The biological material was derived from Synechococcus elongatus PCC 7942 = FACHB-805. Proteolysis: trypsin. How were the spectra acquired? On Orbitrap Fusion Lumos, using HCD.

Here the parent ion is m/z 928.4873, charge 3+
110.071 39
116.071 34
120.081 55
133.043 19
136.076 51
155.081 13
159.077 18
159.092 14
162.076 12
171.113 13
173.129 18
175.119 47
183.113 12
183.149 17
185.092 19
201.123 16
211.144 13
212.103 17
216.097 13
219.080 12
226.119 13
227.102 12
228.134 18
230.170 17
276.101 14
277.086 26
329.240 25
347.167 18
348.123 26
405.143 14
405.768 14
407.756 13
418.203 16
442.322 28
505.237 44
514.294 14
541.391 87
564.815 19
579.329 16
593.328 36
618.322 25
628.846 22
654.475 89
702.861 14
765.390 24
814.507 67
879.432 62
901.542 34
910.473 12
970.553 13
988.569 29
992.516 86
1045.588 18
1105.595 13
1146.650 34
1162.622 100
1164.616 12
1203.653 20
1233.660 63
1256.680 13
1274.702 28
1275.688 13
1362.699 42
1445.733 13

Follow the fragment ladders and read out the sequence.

The neutral mass calculated from the precursor m/z 928.4873 and charge 3+ is 2782.440 Da.

Stepping through the y ions from the C-terminus, beginning from water plus a proton (19.018):
y1 175.119: +156.101 = R
y3 347.167: +172.048 = perhaps D + G (order unknown)
y4 418.203: +71.036 = A
y5 505.237: +87.034 = S
y6 618.322: +113.085 = L/I
y7 765.390: +147.068 = F
y8 879.432: +114.042 = N
y9 992.516: +113.084 = L/I
y10 1105.595: +113.079 = L/I
y11 1162.622: +57.027 = G
y12 1233.660: +71.038 = A
y13 1362.699: +129.039 = E
Step from the last y ion to MH+: 1420.75 = residues not identified by this step

With a proton (1.007) as the starting point, the b ladder from the N-terminus reads:
b1 329.240: +328.233 = V with the terminal +229.16
b2 442.322: +113.082 = L/I
b3 541.391: +99.069 = V
b4 654.475: +113.084 = L/I
b5 814.507: +160.032 = C(+57.02)
b6 901.542: +87.035 = S
b7 988.569: +87.027 = S
b8 1045.588: +57.019 = G
b9 1146.650: +101.062 = T
b10 1203.653: +57.003 = G
b11 1274.702: +71.049 = A

Given the precursor mass, the b ion at 1274.702 and the y ion at 1362.699 break bonds that are 147.05 apart: M(+15.99)

These singly charged ions give only part of the sequence: [TMT6plex]-VLVLC[Carbamidomethyl]SSGTGAM[Oxidation]EAGLLNFLSA[gap 172.048]R. I and L are not distinguished.

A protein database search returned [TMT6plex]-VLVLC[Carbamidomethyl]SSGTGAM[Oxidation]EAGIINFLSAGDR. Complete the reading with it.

Gap 172.048 -> GD (172.048)
The whole peptide comes to 2782.420 Da, against 2782.440 measured.

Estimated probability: 90%
Labelled peaks: 1162.622 is y11, 654.475 is b4, 541.391 is b3, 992.516 is y9, 814.507 is b5, 1233.660 is y12, 879.432 is y8, 120.081 is imm F, 175.119 is y1, 505.237 is y5, 1362.699 is y13, 901.542 is b6, 1146.650 is b9, 988.569 is b7, 1274.702 is b11, 442.322 is b2, 277.086 is int. M[Oxidation]E, 348.123 is int. AM[Oxidation]E, 618.322 is y6, 329.240 is b1, 765.390 is y7, 1203.653 is b10, 133.043 is imm C(cam), 159.077 is int. GT, 173.129 is int. LS-CO, 228.134 is int. IN, 347.167 is y3, 1045.588 is b8, 230.170 is tag ion, 201.123 is int. LS, 418.203 is y4, 405.143 is int. GAM[Oxidation]E, 276.101 is int. GAM[Oxidation], 970.553 is b7-H2O, 1275.688 is b11+i, 1256.680 is b11-H2O, 1105.595 is y10, 171.113 is int. GI, 1445.733 is y14-CH4SO, 216.097 is int. GTG, 183.113 is int. LS-H2O, 219.080 is int. AM[Oxidation]